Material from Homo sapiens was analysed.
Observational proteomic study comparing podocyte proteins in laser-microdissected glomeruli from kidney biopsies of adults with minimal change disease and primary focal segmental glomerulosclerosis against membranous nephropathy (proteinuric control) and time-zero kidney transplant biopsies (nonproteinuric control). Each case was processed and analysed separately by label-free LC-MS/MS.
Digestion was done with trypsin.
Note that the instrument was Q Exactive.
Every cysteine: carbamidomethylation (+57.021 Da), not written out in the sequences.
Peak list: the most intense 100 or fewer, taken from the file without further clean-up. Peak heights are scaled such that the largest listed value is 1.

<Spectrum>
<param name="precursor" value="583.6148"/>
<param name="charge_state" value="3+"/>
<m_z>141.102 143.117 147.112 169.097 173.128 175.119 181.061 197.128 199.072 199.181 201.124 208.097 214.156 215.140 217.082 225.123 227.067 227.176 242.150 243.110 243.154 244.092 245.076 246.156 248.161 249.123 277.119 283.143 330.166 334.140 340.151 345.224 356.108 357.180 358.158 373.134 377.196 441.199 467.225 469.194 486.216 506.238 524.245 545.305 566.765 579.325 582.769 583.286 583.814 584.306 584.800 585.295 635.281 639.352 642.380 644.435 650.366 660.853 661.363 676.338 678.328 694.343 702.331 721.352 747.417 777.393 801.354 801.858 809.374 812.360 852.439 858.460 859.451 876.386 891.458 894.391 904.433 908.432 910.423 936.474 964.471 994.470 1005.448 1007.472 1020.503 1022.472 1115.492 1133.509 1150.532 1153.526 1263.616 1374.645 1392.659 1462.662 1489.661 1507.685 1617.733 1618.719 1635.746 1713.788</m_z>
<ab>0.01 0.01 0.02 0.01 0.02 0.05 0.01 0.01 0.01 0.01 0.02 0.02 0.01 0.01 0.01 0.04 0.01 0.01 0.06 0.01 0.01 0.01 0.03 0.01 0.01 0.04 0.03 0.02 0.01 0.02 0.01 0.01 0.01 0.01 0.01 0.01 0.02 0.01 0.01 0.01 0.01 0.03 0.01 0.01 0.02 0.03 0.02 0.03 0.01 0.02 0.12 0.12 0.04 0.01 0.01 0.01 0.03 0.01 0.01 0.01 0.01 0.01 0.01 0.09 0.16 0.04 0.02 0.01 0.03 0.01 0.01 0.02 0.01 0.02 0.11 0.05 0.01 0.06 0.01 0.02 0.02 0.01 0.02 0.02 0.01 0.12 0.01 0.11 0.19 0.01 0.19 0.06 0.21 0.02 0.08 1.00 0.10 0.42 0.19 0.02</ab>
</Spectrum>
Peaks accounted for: 175.119 (y(1) +R), 246.156 (y(2) +A), 377.196 (y(3) +M), 506.238 (y(4) +E), 635.281 (y(5) +E), 777.393 (y(6) +K(me)), 908.432 (y(7) +M), 1022.472 (y(8) +N), 1150.532 (y(9) +Q), 1263.616 (y(10) +I), 1392.659 (y(11) +E), 1507.685 (y(12) +D), 1635.746 (y(13) +Q), 242.150 (b(2) +LQ), 357.180 (b(3) +D), 486.216 (b(4) +E), 1005.448 (y(8)-17), 1133.509 (y(9)-17), 566.765 (y(9)-18^2), 1374.645 (y(11)-18), 1617.733 (y(13)-18), 1618.719 (y(13)-17), 809.374 (y(13)-18^2), 225.123 (b(2)-17), 340.151 (b(3)-17), 469.194 (b(4)-17), 214.156 (a(2)), 217.082 (DE-28 internal), 227.067 (DE-18 internal), 243.110 (QN internal), 244.092 (QD internal), 245.076 (DE internal), 358.158 (DEI internal), 373.134 (QDE internal), 243.154 (b(2) M+1)
Candidates:
  LQDEIQNMK(me)EEMAR (prob. 0.90)
Calculated mass: 1747.8233 Da | Error: -0.4 ppm | Bond coverage: 13 of 13 | From protein: Vimentin (VIM, P08670) | Location: 365-378 | Species: Homo sapiens | Order not shown by the fragments: none